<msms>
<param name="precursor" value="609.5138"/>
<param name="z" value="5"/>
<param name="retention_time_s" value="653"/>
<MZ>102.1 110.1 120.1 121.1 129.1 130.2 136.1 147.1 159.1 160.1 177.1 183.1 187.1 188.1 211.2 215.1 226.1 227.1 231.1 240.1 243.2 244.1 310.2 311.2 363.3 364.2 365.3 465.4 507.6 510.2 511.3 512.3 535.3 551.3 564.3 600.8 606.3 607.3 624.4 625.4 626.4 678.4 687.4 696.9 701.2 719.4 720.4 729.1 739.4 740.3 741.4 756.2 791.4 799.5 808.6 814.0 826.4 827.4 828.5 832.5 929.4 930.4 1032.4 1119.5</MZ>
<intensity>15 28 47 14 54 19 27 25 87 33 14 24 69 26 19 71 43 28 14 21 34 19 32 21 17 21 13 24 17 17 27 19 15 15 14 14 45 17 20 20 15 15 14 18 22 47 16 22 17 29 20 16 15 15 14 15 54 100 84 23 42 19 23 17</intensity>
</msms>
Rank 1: LEEEGDRVITYLDHSTQKPLIAC(+57.02)VEK
Estimated confidence: high, 99%
Other contenders: none close
Calculated mass: 3042.5332 Da; Error: -0.2 ppm; Share of listed intensity explained: 28%; Backbone bonds with an ion: 9 of 25; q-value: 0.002; Precursor neutral mass: 3042.533 Da; Residues the ladder does not order: L1-E2, E3-D13, S15-K18, C23-E25
What each peak is:
imm H	110.1
y(1)-H2O	129.1
imm Y	136.1
y(1)	147.1
a(2)	215.1
b(2)	243.2
y(4)	535.3
y(5)	606.3
y(5) isotope	607.3
y(12)(2+)	687.4
y(6)	719.4
y(6) isotope	720.4
y(13)(2+)	756.2
y(7)	832.5
y(8)	929.4
y(8) isotope	930.4

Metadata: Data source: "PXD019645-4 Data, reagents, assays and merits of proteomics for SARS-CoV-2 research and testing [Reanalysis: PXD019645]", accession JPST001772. Protease: trypsin. The experiment used Orbitrap Fusion Lumos as its mass spectrometer. Low-resolution MS/MS; allow 0.5 m/z on fragment masses.